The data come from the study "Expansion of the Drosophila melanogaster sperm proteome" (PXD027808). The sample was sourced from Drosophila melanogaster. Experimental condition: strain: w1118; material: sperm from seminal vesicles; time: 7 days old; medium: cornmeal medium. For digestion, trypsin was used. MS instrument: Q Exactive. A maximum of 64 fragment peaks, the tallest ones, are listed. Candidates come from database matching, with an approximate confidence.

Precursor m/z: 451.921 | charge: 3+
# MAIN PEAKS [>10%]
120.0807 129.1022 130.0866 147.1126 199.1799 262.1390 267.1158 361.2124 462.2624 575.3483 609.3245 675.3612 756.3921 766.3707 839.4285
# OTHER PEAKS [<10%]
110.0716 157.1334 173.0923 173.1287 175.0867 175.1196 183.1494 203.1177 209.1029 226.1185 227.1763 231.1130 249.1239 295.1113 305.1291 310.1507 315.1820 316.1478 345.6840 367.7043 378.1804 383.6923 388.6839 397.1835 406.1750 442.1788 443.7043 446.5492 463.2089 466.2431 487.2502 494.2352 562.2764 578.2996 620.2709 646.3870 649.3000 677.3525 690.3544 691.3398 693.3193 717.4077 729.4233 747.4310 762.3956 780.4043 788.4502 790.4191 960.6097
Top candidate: AHTSPITALTVSR
Confidence: firm, 99%
Molecular formula: C58H100N18O19
Calculated mass: 1352.7412 Da
Intensity explained: 26%
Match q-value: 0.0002
Protein match: AT05261p (CG31652, Q58CJ1)
Organism: Drosophila melanogaster
Residues whose order the peaks leave open: A1-H2, V11-S12
Fragment ions: 462.2624 y4, 575.3483 y5, 361.2124 y3, 646.3870 y6, 747.4310 y7, 397.1835 b4, 690.3544 b7-18, 209.1029 b2, 175.1196 y1, 110.0716 immonium H, 466.2431 a5, 494.2352 b5, 315.1820 y6-17^2+, 345.6840 b7-18^2+, 310.1507 b3, 729.4233 y7-18